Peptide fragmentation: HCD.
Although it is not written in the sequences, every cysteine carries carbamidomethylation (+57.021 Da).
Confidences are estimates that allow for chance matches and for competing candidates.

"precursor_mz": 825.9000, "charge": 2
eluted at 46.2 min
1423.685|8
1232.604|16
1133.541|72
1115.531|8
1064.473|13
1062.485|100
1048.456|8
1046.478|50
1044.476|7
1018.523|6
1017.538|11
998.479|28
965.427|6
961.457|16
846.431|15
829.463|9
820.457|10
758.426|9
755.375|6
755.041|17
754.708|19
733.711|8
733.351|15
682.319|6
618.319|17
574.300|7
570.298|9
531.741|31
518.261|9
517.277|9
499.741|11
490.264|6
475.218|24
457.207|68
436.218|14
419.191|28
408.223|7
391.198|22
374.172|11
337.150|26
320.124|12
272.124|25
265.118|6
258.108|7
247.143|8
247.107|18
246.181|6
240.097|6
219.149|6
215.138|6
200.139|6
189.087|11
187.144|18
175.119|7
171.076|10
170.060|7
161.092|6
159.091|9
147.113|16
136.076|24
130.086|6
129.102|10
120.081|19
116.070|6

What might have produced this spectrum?
VGDFVATDLDTGRPST
P(correct): 99%

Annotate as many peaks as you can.
517.277 (y(5)), 618.319 (y(6)), 733.351 (y(7)), 846.431 (y(8)), 961.457 (y(9)), 1133.541 (y(11)), 1232.604 (y(12)), 272.124 (b(3)), 419.191 (b(4)), 518.261 (b(5)), 189.087 (y(2)-H2O), 1115.531 (y(11)-H2O), 129.102 (a(2)), 391.198 (a(4)), 490.264 (a(5)), 320.124 (int. GDF), 120.081 (imm F)